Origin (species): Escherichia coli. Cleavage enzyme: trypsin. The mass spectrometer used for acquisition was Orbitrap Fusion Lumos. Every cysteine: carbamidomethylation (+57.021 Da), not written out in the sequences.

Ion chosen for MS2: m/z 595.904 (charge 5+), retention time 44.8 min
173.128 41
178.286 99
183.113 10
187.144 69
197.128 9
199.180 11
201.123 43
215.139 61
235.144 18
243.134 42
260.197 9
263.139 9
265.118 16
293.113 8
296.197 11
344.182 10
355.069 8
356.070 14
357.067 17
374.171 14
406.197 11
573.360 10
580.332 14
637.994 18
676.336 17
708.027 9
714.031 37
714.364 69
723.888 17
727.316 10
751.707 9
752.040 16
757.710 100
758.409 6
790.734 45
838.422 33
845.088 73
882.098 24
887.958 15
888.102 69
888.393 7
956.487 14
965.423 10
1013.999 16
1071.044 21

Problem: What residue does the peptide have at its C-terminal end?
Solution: Lysine, symbol K.

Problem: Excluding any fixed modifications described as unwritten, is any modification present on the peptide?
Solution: No, nothing to report.

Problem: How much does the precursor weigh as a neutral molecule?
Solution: It comes to 2974.484 Da, via (m/z − 1.00728) × 5.

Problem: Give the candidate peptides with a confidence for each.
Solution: VTIEYVMLDHVNDGTEHAHQLAELLK
Assignment confidence: 99%
Alternatives: none found

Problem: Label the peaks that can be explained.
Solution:
757.710 → y(20)^3
845.088 → y(22)^3
888.102 → y(23)^3
187.144 → y(3)^2
714.364 → y(19)^3 M+1
215.139 → internal TI
790.734 → y(21)^3
201.123 → b(2)
243.134 → internal IE
173.128 → a(2)
714.031 → y(19)^3
838.422 → y(15)^2
235.144 → internal YV-CO
637.994 → y(17)^3
723.888 → y(13)^2
676.336 → y(18)^3
265.118 → internal EY-CO
1013.999 → y(18)^2
887.958 → y(16)^2
580.332 → y(10)^2
956.487 → y(17)^2
406.197 → internal IEY
296.197 → b(3)-H2O
573.360 → y(5)
344.182 → internal TIE
183.113 → b(2)-H2O
197.128 → internal TI-H2O
260.197 → y(2)
263.139 → internal YV
293.113 → internal EY

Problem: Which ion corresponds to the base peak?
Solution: What appears at m/z 757.710 is y(20)^3, namely the last 20 residues (MLDHVNDGTEHAHQLAELLK), charge 3+.

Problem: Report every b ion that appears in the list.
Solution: b2.

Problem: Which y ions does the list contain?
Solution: y2, y3, y5, y10, y13, y15, y16, y17, y18, y19, y20, y21, y22 and y23.

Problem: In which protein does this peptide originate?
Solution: Dual-specificity RNA methyltransferase RlmN (rlmN, Q8XAA4), residues 275 to 300.